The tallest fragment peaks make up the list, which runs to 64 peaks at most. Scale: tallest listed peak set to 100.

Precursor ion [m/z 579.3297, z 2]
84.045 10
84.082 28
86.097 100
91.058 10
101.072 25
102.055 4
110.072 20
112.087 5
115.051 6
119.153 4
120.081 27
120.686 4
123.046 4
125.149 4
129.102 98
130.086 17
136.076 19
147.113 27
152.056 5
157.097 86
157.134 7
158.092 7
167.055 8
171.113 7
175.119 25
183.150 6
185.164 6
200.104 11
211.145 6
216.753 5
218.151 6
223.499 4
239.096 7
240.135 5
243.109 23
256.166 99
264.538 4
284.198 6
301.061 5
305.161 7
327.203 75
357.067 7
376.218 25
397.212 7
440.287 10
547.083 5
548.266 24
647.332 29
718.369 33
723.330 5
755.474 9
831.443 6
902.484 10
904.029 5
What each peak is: 84.082 imm(K-NH3) | 86.097 imm(L/I) | 129.102 a1 | 130.086 y1-NH3 | 147.113 y1 | 157.097 b1 | 171.113 int(VA) | 218.151 y2 | 256.166 b2 | 284.198 int(VAI) | 327.203 b3 | 376.218 y4 | 440.287 b4 | 548.266 y6 | 647.332 y7 | 718.369 y8 | 831.443 y9 | 902.484 y10
Ranking: {"(+43.01)-IVAIAVGDSAAK": "99%"}
Modified residues: carbamylation on the N-terminus
Chemical formula: C50H88N14O17
Calculated mass: 1156.6452 Da
Explained intensity: 68%
Bond coverage: 9 of 11
Protein: Cell surface hyaluronidase CEMIP2 (CEMIP2, Q9UHN6)
Position in protein: 309-320
Order not shown by the fragments: G7-D8, S9-A10

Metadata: The sample was taken from Homo sapiens. Recorded for this sample: material: lung tissue; clinical group: adjacent non-tumor lung; method: label-free LC-MS/MS, Q Exactive, basic reversed-phase fractionation; fraction: bRPLC fraction 06. The proteins were cleaved with trypsin. Dissociation method: HCD.